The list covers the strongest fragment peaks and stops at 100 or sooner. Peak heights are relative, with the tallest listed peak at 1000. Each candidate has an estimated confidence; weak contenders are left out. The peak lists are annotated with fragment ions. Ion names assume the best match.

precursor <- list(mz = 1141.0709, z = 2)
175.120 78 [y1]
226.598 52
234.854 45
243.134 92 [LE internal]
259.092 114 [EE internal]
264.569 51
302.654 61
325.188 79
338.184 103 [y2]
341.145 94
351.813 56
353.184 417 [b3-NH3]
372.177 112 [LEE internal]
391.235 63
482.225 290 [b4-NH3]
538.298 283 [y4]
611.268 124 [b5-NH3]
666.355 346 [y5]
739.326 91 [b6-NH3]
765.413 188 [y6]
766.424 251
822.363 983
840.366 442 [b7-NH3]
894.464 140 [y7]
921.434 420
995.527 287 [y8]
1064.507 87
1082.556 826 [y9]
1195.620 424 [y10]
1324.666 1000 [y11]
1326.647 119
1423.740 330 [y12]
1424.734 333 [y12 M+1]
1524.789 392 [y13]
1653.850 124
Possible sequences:
1) QQLEEQTVELSTEVQSLYR isolated at M+1, 0.90
PTMs: none
Bonds covered: 12 of 18
Taxon: Homo sapiens
Residues the ladder does not order: Q1-Q6, S16-L17

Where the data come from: This sample is of Homo sapiens origin. Fragmentation = HCD.